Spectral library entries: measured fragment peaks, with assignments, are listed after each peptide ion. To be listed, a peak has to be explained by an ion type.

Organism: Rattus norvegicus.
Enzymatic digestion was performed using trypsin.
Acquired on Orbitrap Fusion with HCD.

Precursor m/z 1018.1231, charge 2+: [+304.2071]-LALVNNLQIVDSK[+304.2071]
{229.093, 7} [int. NN], {242.150, 5} [int. LQ], {305.214, 46} [intact tag]
{328.161, 4} [int. VNN], {342.177, 8} [int. NNL], {356.193, 3} [int. NLQ]
{390.303, 34} [a1+], {418.298, 100} [b1+], {441.246, 3} [int. LVNN]
{451.320, 35} [y1+], {461.340, 5} [a2+], {469.276, 2} [int. NLQI]
{470.236, 4} [int. NNLQ], {489.335, 99} [b2+], {538.352, 82} [y2+]
{574.425, 14} [a3+], {602.419, 85} [b3+], {653.379, 42} [y3+]
{673.492, 6} [a4+], {701.488, 45} [b4+], {752.447, 35} [y4+]
{787.537, 3} [a5+], {815.531, 17} [b5+], {865.530, 19} [y5+]
{901.577, 5} [a6+], {929.573, 23} [b6+], {975.576, 3} [y6-H2O+]
{976.567, 5} [y6-NH3+], {993.588, 9} [y6+], {994.591, 11} [y6+ isotope]
{1014.663, 4} [a7+], {1042.658, 15} [b7+], {1043.660, 19} [b7+ isotope]
{1106.672, 5} [y7+], {1153.692, 5} [b8-NH3+], {1170.716, 12} [b8+]
{1220.712, 3} [y8+], {1283.799, 5} [b9+], {1284.801, 8} [b9+ isotope]
{1334.759, 6} [y9+], {1335.763, 9} [y9+ isotope], {1382.864, 2} [b10+]
{1383.868, 4} [b10+ isotope], {1433.824, 2} [y10+]
Posterior probability: 99%